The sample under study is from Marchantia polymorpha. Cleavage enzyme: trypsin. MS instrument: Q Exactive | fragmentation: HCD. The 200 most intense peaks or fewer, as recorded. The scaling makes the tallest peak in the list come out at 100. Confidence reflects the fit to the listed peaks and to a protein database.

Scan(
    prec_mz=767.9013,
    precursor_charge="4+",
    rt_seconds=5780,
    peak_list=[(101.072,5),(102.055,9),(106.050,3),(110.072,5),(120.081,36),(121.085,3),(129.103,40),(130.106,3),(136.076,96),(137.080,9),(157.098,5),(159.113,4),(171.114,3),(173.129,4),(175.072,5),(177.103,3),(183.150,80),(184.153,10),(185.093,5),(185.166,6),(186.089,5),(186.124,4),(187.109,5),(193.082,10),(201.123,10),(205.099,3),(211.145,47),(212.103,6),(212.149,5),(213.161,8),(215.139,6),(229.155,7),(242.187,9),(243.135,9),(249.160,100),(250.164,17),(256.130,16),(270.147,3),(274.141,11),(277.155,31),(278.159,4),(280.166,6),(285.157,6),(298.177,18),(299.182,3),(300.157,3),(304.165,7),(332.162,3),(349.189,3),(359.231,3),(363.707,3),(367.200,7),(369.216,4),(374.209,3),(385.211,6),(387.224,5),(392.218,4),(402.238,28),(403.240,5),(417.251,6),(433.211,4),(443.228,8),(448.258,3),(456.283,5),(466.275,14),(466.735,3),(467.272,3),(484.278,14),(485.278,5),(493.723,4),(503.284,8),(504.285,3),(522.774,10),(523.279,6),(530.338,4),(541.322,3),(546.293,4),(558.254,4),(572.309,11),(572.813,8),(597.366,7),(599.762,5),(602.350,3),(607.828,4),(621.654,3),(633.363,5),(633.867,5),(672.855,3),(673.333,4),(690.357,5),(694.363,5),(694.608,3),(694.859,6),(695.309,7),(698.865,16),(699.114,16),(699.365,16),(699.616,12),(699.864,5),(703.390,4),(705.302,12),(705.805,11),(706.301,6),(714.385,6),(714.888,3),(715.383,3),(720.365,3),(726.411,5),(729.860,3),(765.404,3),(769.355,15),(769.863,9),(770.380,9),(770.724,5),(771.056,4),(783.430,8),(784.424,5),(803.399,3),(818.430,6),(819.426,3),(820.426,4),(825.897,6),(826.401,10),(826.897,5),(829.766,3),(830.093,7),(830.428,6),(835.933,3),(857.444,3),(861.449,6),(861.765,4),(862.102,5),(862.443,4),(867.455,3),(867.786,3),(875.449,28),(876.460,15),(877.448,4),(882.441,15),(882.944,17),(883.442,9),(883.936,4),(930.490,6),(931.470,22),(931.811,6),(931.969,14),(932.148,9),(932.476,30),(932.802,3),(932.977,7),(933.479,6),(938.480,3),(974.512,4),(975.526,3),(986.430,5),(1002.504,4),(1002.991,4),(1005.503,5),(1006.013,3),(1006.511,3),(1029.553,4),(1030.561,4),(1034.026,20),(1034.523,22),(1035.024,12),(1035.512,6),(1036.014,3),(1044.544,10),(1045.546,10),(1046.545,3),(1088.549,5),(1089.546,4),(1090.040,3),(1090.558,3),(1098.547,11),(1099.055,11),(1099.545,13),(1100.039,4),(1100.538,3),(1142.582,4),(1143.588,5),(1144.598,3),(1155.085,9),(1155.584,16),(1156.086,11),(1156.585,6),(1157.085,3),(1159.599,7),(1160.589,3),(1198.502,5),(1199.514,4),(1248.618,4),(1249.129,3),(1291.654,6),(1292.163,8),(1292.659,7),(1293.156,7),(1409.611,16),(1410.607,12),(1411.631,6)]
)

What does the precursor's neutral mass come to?
First m/z − 1.00728, then × 4: 3067.576 Da.

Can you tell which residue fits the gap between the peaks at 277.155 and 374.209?
The peaks are 97.054 apart, matching proline (P) with residue mass 97.053.

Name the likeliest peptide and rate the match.
#1 YLPLSSVLEGFVILKPNPDYQHDHLSS, probability 0.99

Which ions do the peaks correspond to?
106.050 y1, 193.082 y2, 443.228 y4, 558.254 y5, 695.309 y6, 986.430 y8, 493.723 y8^2, 1198.502 y10, 599.762 y10^2, 1409.611 y12, 705.302 y12^2, 825.897 y14^2, 882.441 y15^2, 621.654 y16^3, 1005.503 y17^2, 1034.026 y18^2, 1098.547 y19^2, 1155.085 y20^2, 770.380 y20^3, 803.399 y21^3, 1291.654 y23^2, 861.449 y23^3, 931.470 y25^3, 698.865 y25^4, 277.155 b2, 374.209 b3, 175.072 y2-H2O, 249.160 a2, 256.130 internal SSV-H2O, 274.141 internal SSV, 280.166 internal PLS-H2O, 298.177 internal PLS, 300.157 internal LEG, 304.165 internal GFV, 385.211 internal PLSS, 387.224 internal LSSV, 417.251 internal GFVI, 433.211 internal EGFV, 484.278 internal PLSSV, 597.366 internal PLSSVL, 101.072 imm Q, 102.055 imm E, 110.072 imm H, 120.081 imm F, 136.076 imm Y, 121.085 imm F+i, 137.080 imm Y+i, 250.164 a2+i, 278.159 b2+i, 299.182 internal PLS+i, 485.278 internal PLSSV+i, 699.114 y25^4+i, 699.365 y25^4+2i, 699.616 y25^4+3i, 705.805 y12^2+i, 706.301 y12^2+2i, 826.401 y14^2+i, 826.897 y14^2+2i, 882.944 y15^2+i, 883.442 y15^2+2i, 883.936 y15^2+3i, 931.811 y25^3+i, 932.148 y25^3+2i, 932.476 y25^3+3i, 1006.013 y17^2+i, 1006.511 y17^2+2i, 1034.523 y18^2+i, 1035.024 y18^2+2i, 1099.055 y19^2+i, 1155.584 y20^2+i, 1156.086 y20^2+2i, 1156.585 y20^2+3i, 1199.514 y10+i, 1292.163 y23^2+i, 1292.659 y23^2+2i, 1293.156 y23^2+3i, 1410.607 y12+i